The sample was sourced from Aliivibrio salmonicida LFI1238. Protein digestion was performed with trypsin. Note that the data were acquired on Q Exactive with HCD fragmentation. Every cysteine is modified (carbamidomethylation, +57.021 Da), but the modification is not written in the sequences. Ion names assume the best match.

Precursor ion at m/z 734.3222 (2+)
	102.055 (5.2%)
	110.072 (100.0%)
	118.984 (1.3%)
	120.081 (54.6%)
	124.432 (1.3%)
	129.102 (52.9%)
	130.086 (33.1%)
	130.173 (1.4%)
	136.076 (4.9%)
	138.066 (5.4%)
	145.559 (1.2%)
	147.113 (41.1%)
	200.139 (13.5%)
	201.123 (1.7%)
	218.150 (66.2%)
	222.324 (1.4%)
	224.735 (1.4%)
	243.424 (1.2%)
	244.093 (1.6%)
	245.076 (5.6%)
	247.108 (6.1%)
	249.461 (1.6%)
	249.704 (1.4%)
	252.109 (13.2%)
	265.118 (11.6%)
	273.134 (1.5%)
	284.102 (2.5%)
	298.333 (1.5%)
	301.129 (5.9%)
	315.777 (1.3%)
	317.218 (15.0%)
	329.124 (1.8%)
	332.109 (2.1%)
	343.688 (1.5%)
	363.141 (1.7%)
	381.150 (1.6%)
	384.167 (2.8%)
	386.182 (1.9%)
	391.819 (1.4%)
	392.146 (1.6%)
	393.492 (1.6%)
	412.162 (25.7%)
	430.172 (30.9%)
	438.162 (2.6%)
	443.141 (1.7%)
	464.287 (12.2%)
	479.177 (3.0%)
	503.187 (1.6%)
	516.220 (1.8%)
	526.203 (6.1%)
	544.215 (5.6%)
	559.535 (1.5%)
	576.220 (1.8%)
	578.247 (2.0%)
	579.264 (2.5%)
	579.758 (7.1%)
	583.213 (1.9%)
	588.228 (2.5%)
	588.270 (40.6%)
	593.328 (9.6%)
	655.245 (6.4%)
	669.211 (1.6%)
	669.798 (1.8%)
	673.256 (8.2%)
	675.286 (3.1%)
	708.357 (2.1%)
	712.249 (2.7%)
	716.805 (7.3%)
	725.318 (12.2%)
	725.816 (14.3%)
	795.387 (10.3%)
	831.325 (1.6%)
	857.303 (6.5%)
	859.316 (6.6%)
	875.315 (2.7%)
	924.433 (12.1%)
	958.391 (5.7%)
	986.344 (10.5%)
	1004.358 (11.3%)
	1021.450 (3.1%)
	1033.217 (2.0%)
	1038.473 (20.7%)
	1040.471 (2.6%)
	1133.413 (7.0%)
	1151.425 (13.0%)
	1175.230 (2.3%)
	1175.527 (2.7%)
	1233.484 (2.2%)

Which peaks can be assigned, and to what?
mz,ion
147.113,y1
218.150,y2
317.218,y3
464.287,y4
593.328,y5
708.357,y6
795.387,y7
924.433,y8
1038.473,y9
1175.527,y10
588.270,y10^2
669.798,y11^2
430.172,b3
544.215,b4
673.256,b5
875.315,b7
438.162,b7^2
1004.358,b8
1151.425,b9
576.220,b9^2
129.102,y1-18
130.086,y1-17
200.139,y2-18
201.123,y2-17
1021.450,y9-17
579.264,y10-18^2
579.758,y10-17^2
412.162,b3-18
526.203,b4-18
655.245,b5-18
857.303,b7-18
986.344,b8-18
1133.413,b9-18
102.055,a1
265.118,a2
516.220,a4
725.318,p-18^2
725.816,p-17^2
244.093,NE internal
245.076,DE internal
252.109,HN internal
273.134,YH-28 internal
301.129,YH internal
332.109,ESD internal
363.141,HNE-18 internal
381.150,HNE internal
392.146,DEF internal
479.177,SDEF internal
110.072,immonium H
120.081,immonium F
136.076,immonium Y

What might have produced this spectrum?
* EYHNESDEFVAK (confident)

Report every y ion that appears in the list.
y1, y2, y3, y4, y5, y6, y7, y8, y9, y10 and y11.